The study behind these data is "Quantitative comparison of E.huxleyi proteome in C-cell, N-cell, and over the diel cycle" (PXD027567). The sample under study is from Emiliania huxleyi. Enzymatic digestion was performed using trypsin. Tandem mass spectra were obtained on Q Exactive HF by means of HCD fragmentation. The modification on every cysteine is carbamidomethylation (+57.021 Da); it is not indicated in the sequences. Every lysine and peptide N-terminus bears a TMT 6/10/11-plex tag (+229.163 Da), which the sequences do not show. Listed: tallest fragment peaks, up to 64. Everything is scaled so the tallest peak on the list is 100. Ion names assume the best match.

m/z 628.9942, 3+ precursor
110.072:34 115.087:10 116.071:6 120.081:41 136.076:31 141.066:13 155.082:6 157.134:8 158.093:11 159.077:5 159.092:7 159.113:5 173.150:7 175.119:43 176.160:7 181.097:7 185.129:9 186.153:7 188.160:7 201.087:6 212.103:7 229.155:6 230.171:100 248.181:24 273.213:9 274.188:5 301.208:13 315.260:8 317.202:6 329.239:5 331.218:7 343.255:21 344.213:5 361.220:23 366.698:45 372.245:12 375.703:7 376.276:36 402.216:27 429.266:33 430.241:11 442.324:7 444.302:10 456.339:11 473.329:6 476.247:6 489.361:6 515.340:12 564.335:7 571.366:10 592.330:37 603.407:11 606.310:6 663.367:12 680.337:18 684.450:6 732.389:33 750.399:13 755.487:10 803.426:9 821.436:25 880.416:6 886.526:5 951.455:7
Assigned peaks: y1 at 175.119; y2 at 274.188; y3 at 361.220; y4 at 476.247; y6 at 680.337; y8 at 880.416; y9 at 951.455; b1 at 301.208; b2 at 372.245; b3 at 429.266; b4 at 592.330; b5 at 663.367; b6 at 750.399; b7 at 821.436; y1-NH3 at 158.093; b6-H2O at 732.389; b7-H2O at 803.426; a1 at 273.213; a4 at 564.335; int AS-H2O at 141.066; int AL-CO at 157.134; int AS at 159.077; int AL at 185.129; int AE at 201.087; immonium F at 120.081; immonium Y at 136.076; cleaved tag at 230.171
Leading candidate: AAGYASALAAEGFDSVR (very strong)
Mods: only the fixed ones; Elemental formula: C80[13C]4H130N21[15N]O27; Explained intensity: 56%; Cleavages seen: 14 of 16; Protein: Uncharacterized protein (EMIHUDRAFT_103747, R1DT11); Residues the ladder does not order: A10-E11, G12-F13